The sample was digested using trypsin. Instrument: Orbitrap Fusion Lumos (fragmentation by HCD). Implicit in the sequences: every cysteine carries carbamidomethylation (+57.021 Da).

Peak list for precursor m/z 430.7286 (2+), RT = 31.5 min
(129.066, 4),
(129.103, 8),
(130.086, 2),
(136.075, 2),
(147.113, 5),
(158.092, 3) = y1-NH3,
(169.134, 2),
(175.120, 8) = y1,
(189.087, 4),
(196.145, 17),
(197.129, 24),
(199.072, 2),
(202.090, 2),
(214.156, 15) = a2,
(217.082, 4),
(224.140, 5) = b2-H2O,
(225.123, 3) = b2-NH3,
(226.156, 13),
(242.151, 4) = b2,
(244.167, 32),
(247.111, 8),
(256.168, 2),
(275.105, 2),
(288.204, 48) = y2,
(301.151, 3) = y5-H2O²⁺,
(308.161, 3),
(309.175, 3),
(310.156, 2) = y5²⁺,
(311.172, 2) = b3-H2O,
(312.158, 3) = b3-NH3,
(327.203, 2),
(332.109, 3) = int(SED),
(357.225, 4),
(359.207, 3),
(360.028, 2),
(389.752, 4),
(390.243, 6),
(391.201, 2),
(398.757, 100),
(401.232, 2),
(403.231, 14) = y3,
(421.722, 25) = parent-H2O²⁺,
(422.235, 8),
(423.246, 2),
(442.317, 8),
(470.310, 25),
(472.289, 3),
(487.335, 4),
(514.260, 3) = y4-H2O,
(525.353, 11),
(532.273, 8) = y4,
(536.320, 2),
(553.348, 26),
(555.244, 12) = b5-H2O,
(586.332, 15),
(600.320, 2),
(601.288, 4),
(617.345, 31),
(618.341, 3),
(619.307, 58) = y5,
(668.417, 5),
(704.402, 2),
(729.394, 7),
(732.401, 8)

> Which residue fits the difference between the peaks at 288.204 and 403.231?
They sit 115.027 apart, and that matches aspartate (D) (residue mass 115.027).

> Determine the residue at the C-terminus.
R, that is, arginine.

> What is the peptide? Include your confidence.
  QISEDLR: near certain

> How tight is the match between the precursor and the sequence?
Theoretical m/z = 430.7272, thus error = +3.1 ppm.

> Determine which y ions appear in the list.
y1, y2, y3, y4 and y5.

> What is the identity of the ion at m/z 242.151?
The peak at m/z 242.151 comes from b2, that is, the first 2 residues (QI), charge 1+.